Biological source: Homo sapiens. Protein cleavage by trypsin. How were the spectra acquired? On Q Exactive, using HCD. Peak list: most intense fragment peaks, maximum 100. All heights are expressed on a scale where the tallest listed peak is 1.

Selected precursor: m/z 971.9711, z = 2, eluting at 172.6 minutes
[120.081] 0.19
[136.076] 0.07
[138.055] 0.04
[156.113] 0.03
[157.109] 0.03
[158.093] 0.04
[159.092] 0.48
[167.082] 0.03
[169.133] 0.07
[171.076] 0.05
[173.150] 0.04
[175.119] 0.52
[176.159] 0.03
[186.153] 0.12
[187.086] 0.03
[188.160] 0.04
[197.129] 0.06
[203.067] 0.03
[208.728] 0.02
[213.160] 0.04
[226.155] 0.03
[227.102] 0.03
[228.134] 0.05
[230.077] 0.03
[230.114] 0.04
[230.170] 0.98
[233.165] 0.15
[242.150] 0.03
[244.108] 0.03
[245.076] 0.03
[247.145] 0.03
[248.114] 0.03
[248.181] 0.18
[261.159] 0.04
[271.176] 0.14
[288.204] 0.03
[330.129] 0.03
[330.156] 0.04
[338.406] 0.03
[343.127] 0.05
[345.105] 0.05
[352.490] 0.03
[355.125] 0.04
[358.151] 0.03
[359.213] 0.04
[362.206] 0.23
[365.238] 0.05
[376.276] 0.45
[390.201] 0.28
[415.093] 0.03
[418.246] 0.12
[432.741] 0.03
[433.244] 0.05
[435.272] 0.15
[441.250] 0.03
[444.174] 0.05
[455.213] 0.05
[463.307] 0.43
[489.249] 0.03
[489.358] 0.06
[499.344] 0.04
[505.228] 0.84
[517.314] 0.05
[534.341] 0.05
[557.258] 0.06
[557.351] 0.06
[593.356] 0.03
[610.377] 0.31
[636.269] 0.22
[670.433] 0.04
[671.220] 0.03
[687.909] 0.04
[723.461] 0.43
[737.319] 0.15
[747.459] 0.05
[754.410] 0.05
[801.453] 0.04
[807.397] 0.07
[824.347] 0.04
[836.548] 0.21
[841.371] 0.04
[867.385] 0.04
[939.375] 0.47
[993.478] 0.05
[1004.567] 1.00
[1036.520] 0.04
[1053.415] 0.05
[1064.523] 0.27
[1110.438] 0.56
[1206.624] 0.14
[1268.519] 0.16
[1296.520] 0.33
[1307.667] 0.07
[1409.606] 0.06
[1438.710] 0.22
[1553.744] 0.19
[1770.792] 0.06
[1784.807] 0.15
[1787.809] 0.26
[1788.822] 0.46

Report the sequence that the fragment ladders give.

The precursor m/z of 971.9711 at charge 2+ translates to a neutral mass of 1941.928 Da.

Starting from water plus a proton (19.018), the y series reads from the C-terminus:
y1 175.119: +156.101 = R
y2 288.204: +113.085 = L/I
y3 435.272: +147.068 = F
y4 534.341: +99.069 = V
y(n) 1004.567: +470.226 = residues not identified by this step
y(n) 1206.624: +202.057 = possibly D + S (order not shown)
y(n) 1307.667: +101.043 = T
y(n) 1438.710: +131.043 = M
y(n) 1553.744: +115.034 = D
Difference between MH+ and the last y ion: 389.19 = C(+57.02) with the terminal +229.16

b series, N-terminal residue first, counted from a proton (1.007):
b1 390.201: +389.194 = C(+57.02) with the terminal +229.16
b2 505.228: +115.027 = D
b3 636.269: +131.041 = M
b4 737.319: +101.050 = T
b5 824.347: +87.028 = S
b6 939.375: +115.028 = D
b(n) 1053.415: +114.040 = possibly N, or G + G
b(n) 1110.438: +57.023 = G
b(n) 1296.520: +186.082 = W
b(n) 1409.606: +113.086 = L/I

So far the sequence reads [TMT6plex]-C[Carbamidomethyl]DMTSD[114.040]GWLVFLR, with masses in place of the unread parts. Leu and Ile weigh the same, so both are written L.

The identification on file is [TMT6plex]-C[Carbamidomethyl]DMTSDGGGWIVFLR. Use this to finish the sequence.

- GG: calculated 114.043, observed 114.040
Peptide mass: 1941.928 Da (calculated).

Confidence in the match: 99%
Explained peaks: 120.081 = immonium F; 157.109 = y1-H2O; 158.093 = y1-NH3; 159.092 = immonium W; 175.119 = y1; 203.067 = internal-SD; 213.160 = internal-IV; 230.077 = internal-DGG; 230.170 = whole tag; 233.165 = internal-FL-CO; 244.108 = internal-GW; 247.145 = internal-VF; 261.159 = internal-FL; 271.176 = y2-NH3; 288.204 = y2; 358.151 = internal-GGGW; 362.206 = a1; 390.201 = b1; 418.246 = y3-NH3; 435.272 = y3; 505.228 = b2; 517.314 = y4-NH3; 534.341 = y4; 636.269 = b3; 737.319 = b4; 824.347 = b5; 939.375 = b6; 1004.567 = y9; 1053.415 = b8; 1110.438 = b9; 1206.624 = y11; 1268.519 = a10; 1296.520 = b10; 1307.667 = y12; 1409.606 = b11; 1438.710 = y13; 1553.744 = y14